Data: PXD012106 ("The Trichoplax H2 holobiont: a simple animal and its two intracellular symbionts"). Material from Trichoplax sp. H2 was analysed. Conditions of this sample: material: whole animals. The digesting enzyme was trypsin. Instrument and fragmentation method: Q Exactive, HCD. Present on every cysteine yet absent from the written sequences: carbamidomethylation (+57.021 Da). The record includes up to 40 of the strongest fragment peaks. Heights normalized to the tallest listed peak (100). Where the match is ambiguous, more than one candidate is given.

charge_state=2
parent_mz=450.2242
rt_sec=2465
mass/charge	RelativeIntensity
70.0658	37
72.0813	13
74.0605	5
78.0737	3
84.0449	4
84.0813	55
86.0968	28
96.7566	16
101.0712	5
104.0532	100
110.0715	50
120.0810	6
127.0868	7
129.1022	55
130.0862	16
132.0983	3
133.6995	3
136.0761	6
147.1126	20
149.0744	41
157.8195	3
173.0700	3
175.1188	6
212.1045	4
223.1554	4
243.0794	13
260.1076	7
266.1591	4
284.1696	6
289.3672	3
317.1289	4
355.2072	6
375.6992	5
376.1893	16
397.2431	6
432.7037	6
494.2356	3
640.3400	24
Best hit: MQGLDAHK
Assignment confidence: 0.98
Modifications: none
Chemical formula: C37H62N12O12S
Intensity explained: 70%
Source protein: Citrate transport protein (TRIADDRAFT_54013, B3RQV6)
Protein positions: 271-278
Measured neutral mass: 898.434 Da
Fragment ions:
| m/z | ion |
|---|---|
| 84.0449 | Imm-Q-NH3 |
| 84.0813 | Imm-K-NH3 |
| 86.0968 | Imm-L/I |
| 101.0712 | Imm-Q |
| 104.0532 | Imm-M |
| 110.0715 | Imm-H |
| 129.1022 | y1-H2O |
| 130.0862 | y1-NH3 |
| 147.1126 | y1 |
| 243.0794 | b2-NH3 |
| 260.1076 | b2 |
| 266.1591 | y2-H2O |
| 284.1696 | y2 |
| 317.1289 | b3 |
| 355.2072 | y3 |
| 375.6992 | y7-H2O^2+ |
| 376.1893 | y7-NH3^2+ |
| 640.3400 | y6 |